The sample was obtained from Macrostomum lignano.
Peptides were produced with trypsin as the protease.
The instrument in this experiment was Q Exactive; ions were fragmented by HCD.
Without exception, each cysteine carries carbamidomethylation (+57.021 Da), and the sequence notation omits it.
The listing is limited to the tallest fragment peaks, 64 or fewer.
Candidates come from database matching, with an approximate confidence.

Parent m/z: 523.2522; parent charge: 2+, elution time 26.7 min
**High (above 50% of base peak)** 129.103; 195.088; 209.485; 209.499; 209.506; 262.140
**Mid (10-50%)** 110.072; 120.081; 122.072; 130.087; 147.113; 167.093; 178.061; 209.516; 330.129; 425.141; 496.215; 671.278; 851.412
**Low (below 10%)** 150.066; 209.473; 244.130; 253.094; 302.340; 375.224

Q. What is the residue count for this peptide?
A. The peptide has 9 residues.

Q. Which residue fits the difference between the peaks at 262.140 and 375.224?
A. Observed difference: 113.084. Matching residue: leucine or isoleucine (L/I). Residue mass: 113.084.

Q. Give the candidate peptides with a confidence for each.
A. {"GHDDVFIDK": 0.99}

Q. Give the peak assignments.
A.
m/z 110.07: H immonium
m/z 120.08: F immonium
m/z 129.10: y1-H2O+
m/z 130.09: y1-NH3+
m/z 147.11: y1+
m/z 167.09: a2+
m/z 195.09: b2+
m/z 244.13: y2-H2O+
m/z 253.09: HD internal
m/z 262.14: y2+
m/z 330.13: DDV internal
m/z 375.22: y3+
m/z 425.14: b4+
m/z 671.28: b6+
m/z 851.41: y7+

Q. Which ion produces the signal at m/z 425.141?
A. The ion b4+ accounts for m/z 425.141: the first 4 residues (GHDD), charge 1+.

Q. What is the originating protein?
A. EF-hand domain-containing protein (A0A1I8HID1), residues 70 to 78 (shared; other genes: 3).

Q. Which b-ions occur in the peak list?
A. b2, b4 and b6.